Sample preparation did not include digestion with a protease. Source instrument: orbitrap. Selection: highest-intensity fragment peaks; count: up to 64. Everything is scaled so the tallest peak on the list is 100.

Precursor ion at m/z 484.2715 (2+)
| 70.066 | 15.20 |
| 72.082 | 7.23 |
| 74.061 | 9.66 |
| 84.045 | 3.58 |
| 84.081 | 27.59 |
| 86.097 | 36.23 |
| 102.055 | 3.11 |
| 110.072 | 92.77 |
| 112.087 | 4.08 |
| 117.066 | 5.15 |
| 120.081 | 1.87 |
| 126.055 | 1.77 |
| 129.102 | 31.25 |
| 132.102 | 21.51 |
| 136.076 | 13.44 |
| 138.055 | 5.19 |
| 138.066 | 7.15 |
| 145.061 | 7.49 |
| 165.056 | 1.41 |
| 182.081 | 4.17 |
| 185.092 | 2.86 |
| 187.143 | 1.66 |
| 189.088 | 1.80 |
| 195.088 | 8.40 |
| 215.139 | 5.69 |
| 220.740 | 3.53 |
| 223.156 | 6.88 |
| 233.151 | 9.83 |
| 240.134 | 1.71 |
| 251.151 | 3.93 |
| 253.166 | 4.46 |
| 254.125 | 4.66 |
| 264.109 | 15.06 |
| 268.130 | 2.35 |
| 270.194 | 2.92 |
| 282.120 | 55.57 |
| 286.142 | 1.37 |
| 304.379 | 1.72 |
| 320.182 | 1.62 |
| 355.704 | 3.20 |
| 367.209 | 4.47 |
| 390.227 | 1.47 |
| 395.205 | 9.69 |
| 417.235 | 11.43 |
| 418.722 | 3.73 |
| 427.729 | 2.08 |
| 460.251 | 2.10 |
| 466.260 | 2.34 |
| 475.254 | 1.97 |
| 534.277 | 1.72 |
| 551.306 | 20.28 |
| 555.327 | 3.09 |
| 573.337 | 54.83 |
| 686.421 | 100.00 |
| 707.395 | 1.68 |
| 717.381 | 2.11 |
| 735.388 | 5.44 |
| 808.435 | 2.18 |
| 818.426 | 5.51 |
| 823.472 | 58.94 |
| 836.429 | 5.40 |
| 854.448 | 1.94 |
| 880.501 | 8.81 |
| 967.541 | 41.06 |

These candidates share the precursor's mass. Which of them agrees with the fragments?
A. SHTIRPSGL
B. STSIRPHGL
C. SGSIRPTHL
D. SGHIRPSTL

The answer is D, SGHIRPSTL.

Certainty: confident, 99%
Peaks accounted for:
686.421: y6
110.072: H immonium
823.472: y7
282.120: b3
573.337: y5
86.097: L/I immonium
132.102: y1
551.306: b5
70.066: P immonium
264.109: b3-H2O
417.235: y4
233.151: y2
395.205: b4
74.061: T immonium
880.501: y8
195.088: int(GH)
145.061: b2
223.156: int(HI-CO)
215.139: y2-H2O
818.426: b8-H2O
735.388: b7
117.066: a2
254.125: a3
367.209: a4
112.087: R-NH3 immonium
251.151: int(HI)
418.722: b8 2+
555.327: y5-H2O
270.194: int(IR)
185.092: int(PS)
268.130: int(PST-H2O)
717.381: b7-H2O
189.088: int(ST)
534.277: b5-NH3
707.395: a7
320.182: y3
286.142: int(PST)